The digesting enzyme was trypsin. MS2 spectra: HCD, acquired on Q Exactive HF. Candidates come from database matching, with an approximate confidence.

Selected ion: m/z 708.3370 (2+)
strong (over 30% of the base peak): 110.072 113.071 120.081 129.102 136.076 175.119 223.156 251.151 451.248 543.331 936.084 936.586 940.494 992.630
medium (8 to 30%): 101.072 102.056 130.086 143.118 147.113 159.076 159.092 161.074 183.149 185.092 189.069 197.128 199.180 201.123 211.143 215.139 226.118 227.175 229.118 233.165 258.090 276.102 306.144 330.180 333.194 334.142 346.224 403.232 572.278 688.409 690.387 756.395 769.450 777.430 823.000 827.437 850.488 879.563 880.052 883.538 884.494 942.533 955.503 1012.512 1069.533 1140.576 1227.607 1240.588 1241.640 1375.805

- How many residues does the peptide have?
  Number of residues: 12.

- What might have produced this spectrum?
  GMSAEYSFPIWK - 99%

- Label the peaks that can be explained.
  102.06 [imm(E)] | 120.08 [imm(F)] | 129.10 [y1-H2O] | 130.09 [y1-NH3] | 136.08 [imm(Y)] | 147.11 [y1] | 159.09 [imm(W)] | 161.07 [a2] | 189.07 [b2] | 258.09 [b3-H2O] | 276.10 [b3] | 333.19 [y2] | 543.33 [y4] | 777.43 [y6] | 940.49 [y7] | 1069.53 [y8] | 1140.58 [y9] | 1227.61 [y10]

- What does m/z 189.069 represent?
  The peak at m/z 189.069 is the ion b2, which here means the first 2 residues (GM), charge 1+.